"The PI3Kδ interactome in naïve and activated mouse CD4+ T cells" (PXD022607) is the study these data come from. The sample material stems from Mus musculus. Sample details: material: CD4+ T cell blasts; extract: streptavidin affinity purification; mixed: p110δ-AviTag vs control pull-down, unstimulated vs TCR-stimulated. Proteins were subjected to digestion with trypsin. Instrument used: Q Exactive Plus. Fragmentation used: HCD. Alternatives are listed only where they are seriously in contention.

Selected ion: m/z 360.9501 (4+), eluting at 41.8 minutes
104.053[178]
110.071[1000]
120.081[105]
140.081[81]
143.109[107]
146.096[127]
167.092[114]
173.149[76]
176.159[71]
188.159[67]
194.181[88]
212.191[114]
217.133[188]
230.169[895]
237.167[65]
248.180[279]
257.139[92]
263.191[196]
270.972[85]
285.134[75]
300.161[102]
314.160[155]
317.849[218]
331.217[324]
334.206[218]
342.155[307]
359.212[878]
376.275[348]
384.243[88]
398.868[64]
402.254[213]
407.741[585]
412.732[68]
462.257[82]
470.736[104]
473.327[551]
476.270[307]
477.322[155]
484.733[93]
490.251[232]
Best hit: (tmt)-EMHFH(cam)PK(tmt) [90%]
Mods: a TMT 6/10/11-plex tag on the N-terminus, carbamidomethylation on H5 and a TMT 6/10/11-plex tag on K7
Elemental formula: C60[13C]8H103N15[15N]2O15S
Bond coverage: 6 of 6
Order taken from the database: none
Annotation:
376.28	y_1
473.33	y_2
237.17	y_2^2
334.21	y_3^2
407.74	y_4^2
476.27	y_5^2
317.85	y_5^3
359.21	b_1
490.25	b_2
314.16	b_3^2
484.73	b_5^2
331.22	a_1
462.26	a_2
257.14	int HF-28
285.13	int HF
342.16	int FH(cam)
104.05	imm. M
110.07	imm. H
120.08	imm. F
230.17	cleaved tag